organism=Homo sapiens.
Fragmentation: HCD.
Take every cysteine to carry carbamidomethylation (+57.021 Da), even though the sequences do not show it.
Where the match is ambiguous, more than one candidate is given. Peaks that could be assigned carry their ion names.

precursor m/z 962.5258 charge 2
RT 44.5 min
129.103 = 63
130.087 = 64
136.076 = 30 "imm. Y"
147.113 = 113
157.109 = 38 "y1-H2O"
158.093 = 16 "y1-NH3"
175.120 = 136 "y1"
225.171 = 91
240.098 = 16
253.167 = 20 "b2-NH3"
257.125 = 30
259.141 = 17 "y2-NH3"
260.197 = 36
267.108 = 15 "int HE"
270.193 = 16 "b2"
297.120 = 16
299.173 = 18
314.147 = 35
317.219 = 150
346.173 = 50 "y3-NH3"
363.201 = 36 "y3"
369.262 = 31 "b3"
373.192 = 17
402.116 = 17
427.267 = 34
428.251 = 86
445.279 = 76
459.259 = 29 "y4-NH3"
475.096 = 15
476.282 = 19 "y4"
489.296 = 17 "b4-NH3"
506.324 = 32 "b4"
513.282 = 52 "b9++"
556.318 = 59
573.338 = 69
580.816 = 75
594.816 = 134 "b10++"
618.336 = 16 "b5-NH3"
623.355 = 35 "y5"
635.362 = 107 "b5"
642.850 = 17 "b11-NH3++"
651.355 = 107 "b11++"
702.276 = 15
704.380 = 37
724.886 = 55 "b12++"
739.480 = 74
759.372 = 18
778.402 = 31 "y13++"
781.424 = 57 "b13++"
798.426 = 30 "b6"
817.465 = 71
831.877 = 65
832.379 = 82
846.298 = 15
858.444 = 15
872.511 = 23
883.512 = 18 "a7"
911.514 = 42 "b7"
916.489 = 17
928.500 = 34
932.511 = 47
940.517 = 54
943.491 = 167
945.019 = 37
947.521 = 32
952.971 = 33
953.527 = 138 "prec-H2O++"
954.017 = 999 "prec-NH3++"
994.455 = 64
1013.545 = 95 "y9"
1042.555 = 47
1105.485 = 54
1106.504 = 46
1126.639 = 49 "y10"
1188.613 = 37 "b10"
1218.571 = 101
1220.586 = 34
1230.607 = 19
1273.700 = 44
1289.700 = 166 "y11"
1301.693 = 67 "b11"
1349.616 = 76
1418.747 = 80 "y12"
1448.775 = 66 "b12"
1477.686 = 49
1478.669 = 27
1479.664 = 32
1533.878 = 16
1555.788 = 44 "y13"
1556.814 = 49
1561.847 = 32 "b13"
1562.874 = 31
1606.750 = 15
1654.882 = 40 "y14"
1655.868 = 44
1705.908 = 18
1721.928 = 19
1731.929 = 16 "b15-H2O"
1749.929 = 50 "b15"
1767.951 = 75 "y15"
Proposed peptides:
1. RIVHEYIGGYIFLSTR, 0.99
PTMs: none
Molecular formula: C90H138N24O23
Theoretical neutral mass: 1923.0367 Da
Mass error: +0.2 ppm
Cleavages seen: 13 of 15
Source protein: Fermitin family homolog 3 (FERMT3, Q86UX7)
Position in protein: 629-644
Precursor neutral mass: 1923.037 Da